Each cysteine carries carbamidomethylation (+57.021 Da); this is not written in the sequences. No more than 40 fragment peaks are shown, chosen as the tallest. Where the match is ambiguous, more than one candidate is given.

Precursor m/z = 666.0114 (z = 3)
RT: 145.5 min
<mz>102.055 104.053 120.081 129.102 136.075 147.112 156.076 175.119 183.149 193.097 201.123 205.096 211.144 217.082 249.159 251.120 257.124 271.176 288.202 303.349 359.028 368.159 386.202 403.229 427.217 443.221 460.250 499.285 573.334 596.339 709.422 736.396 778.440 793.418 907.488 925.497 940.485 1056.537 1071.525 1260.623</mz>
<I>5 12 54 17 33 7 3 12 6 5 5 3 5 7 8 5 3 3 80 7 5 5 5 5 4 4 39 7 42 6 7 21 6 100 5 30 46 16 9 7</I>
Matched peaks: 102.055 is imm E | 104.053 is imm M | 120.081 is imm F | 136.075 is imm Y | 175.119 is y1 | 183.149 is internal PL-CO | 201.123 is internal LS | 205.096 is internal FG | 211.144 is internal PL | 217.082 is internal SE | 271.176 is y2-NH3 | 288.202 is y2 | 368.159 is internal FGY | 386.202 is y3-NH3 | 403.229 is y3 | 427.217 is internal PLSE | 443.221 is y4-NH3 | 460.250 is y4 | 499.285 is b5 | 573.334 is y5 | 596.339 is b6 | 709.422 is b7 | 736.396 is y6 | 778.440 is b8-H2O | 793.418 is y7 | 907.488 is b9-H2O | 925.497 is b9 | 940.485 is y8 | 1056.537 is b10 | 1071.525 is y9 | 1260.623 is b12
Match: IKADAPLSEMFGYIGDLR
Certainty: 98%
Modifications: none; Calculated mass: 1995.0135 Da; Error: -0.6 ppm; Cleavages seen: 12 of 17; Observed mass: 1995.012 Da; Stretches of unproven order: I1-A5, S8-E9

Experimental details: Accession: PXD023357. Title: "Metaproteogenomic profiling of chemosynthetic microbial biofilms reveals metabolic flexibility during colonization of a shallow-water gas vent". Sample details: organism: microbial mat metagenome (Epsilon- and Gammaproteobacteria); material: filamentous microbial biofilm; setting: shallow-water marine gas vent, about 3 m depth; extract: total protein, Laemmli buffer and urea, in-gel trypsin digest; method: label-free nanoLC-MS/MS, C18, Q Exactive HF, data-dependent acquisition. The digestion used trypsin.